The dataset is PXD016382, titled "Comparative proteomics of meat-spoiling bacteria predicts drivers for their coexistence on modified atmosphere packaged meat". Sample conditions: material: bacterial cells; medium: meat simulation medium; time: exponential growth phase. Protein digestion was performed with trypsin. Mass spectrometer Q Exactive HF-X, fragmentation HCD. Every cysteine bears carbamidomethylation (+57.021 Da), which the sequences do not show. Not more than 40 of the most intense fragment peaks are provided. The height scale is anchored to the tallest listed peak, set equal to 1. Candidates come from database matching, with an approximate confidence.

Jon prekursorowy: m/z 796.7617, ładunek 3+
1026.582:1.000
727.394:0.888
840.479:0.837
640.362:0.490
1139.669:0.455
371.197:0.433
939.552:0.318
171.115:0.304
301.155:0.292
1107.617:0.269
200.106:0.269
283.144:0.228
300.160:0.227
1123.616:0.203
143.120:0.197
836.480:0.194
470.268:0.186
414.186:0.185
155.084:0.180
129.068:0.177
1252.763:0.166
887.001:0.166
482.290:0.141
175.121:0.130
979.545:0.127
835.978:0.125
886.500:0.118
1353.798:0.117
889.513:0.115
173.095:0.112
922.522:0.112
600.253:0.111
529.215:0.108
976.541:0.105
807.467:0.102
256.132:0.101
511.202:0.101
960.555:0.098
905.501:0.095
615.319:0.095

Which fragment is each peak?
y1 = 175.121; y4 = 482.290; y6 = 640.362; y7 = 727.394; y8 = 840.479; y9 = 939.552; y10 = 1026.582; y11 = 1139.669; y12 = 1252.763; y13 = 1353.798; y15²⁺ = 807.467; y16²⁺ = 835.978; y17²⁺ = 886.500; b2 = 129.068; b3 = 200.106; b4 = 301.155; y9-NH3 = 922.522; b4-H2O = 283.144; b5-H2O = 414.186; b6-NH3 = 529.215; b7-NH3 = 600.253; internal GP = 155.084; internal AT = 173.095; internal TGP = 256.132; y16²⁺+i = 836.480; y17²⁺+i = 887.001

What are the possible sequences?
GAATMNATGPYTLISVISGTGHIR - 0.99

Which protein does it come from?
Mannose-6-phosphate isomerase (manA, A0A1D2LZA3, Brochothrix thermosphacta), residues 256 to 279.

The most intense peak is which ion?
The peak at m/z 1026.582 is the ion y10, which here means the last 10 residues (SVISGTGHIR), charge 1+.

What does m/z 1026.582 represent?
mz=1026.582; ion=y10; description=the last 10 residues (SVISGTGHIR), charge 1+

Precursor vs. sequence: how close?
We calculate m/z 796.7495, so the error is +15.3 ppm.